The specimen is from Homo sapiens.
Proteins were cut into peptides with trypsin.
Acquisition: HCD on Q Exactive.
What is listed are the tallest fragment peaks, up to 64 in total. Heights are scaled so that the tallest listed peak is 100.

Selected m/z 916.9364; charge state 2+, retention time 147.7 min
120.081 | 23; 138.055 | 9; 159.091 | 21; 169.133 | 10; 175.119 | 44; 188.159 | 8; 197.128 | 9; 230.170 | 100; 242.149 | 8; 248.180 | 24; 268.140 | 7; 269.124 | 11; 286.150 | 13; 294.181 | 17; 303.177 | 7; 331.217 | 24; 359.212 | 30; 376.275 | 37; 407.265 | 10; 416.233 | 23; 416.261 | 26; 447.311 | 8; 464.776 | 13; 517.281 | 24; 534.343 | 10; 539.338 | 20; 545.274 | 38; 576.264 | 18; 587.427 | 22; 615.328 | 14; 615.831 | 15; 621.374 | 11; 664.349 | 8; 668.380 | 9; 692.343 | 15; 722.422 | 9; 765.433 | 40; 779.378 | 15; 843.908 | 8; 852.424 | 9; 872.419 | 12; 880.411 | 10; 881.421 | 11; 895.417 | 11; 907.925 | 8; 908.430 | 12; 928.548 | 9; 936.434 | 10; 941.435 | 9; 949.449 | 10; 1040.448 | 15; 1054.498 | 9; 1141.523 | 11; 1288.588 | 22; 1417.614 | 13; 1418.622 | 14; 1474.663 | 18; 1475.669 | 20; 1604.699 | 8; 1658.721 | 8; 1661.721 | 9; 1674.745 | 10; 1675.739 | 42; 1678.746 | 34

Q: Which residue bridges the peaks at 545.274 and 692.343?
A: With a residue mass of 147.068, phenylalanine (F) matches the gap of 147.069.

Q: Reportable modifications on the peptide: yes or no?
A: Yep: a TMT 6/10/11-plex tag on the N-terminus and carbamidomethylation on C7.

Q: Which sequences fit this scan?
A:
* (tmt)-EGEFSTC(cam)FTELQR (confident, 99%)

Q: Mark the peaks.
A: y1 175.119, y2 303.177, y3 416.261, y8 1054.498, y9 1141.523, y12 1474.663, b1 359.212, b2 416.233, b3 545.274, b4 692.343, b5 779.378, b6 880.411, b7 1040.448, b10 1417.614, y2-NH3 286.150, y7-NH3 936.434, a1 331.217, a3 517.281, a4 664.349, a6 852.424, prec-H2O 2+ 907.925, prec-NH3 2+ 908.430, Imm-F 120.081, cleaved tag 230.170, b6 13C 881.421, b10 13C 1418.622, y12 13C 1475.669

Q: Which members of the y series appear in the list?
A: y1, y2, y3, y8, y9 and y12.